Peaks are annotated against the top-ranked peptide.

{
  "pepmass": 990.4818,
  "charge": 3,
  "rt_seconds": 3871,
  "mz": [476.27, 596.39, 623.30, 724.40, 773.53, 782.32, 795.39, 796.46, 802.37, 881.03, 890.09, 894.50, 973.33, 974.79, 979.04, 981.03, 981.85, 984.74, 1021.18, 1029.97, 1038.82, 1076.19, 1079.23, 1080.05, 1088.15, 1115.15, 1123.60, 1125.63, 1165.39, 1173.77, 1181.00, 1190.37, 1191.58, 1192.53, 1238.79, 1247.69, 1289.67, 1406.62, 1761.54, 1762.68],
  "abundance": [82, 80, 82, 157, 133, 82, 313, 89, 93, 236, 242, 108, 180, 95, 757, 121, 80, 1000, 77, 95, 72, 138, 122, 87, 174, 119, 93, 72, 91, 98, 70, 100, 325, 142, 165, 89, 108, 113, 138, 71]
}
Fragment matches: 476.27 = y4; 623.30 = y5 +F; 724.40 = y6 +T; 795.39 = y7 +A; 894.50 = y8 +V; 1191.58 = y11 +PEA; 596.39 = y11++; 1406.62 = y13 +TN; 974.79 = y17++; 1076.19 = y19++ +SD; 1125.63 = y20++ +V; 782.32 = b14++; 890.09 = b16++ +TN; 1038.82 = b19++ +PEA; 1088.15 = b20++ +V; 1123.60 = b21++ +A; 1247.69 = b23++ +TF; 802.37 = b8-NH3; 773.53 = b14-H2O++; 1079.23 = b20-H2O++; 881.03 = b16-H2O++ or y23+++; 1238.79 = b23-H2O++ or y22++; 984.74 = precursor-H2O+++; 796.46 = y7 13C; 1192.53 = y11 13C
Candidates, best first:
  QGGSYVQVSDEHYITNPEAVATFTSIR (very likely)
Mods: none | Calculated mass: 2968.4203 Da | Precursor error: +1.1 ppm | Matched intensity: 66% | Backbone bonds with an ion: 10 of 26 | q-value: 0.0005

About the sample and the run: Protein cleavage by trypsin. These are CID spectra. Fragment tolerance: 0.5 m/z.